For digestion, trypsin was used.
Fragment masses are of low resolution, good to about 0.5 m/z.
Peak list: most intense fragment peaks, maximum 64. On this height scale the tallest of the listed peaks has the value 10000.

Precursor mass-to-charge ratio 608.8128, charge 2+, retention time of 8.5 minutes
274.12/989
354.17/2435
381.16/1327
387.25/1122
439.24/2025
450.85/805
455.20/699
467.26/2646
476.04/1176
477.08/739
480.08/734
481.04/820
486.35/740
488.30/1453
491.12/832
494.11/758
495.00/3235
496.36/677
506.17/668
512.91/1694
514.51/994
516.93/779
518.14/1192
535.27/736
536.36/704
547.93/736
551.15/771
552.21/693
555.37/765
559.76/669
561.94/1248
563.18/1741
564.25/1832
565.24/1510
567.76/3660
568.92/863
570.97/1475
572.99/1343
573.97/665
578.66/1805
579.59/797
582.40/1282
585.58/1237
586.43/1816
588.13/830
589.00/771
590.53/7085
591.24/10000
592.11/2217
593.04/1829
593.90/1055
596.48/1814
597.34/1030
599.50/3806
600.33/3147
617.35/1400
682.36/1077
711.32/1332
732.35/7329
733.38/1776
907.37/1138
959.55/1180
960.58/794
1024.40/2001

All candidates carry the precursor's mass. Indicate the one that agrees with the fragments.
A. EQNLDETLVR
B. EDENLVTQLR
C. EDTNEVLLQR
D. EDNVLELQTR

Option A. b and y ions matched to peaks: 8 for A, 3 for B, 2 for C and 3 for D.

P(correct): 99%
Labelled peaks: 274.12 -> y2 | 387.25 -> y3 | 488.30 -> y4 | 617.35 -> y5 | 732.35 -> y6 | 959.55 -> y8 | 354.17 -> b3-H2O | 467.26 -> b4-H2O | 711.32 -> b6-H2O | 1024.40 -> b9-H2O | 599.50 -> prec-H2O²⁺ | 733.38 -> y6 M+1 | 960.58 -> y8 M+1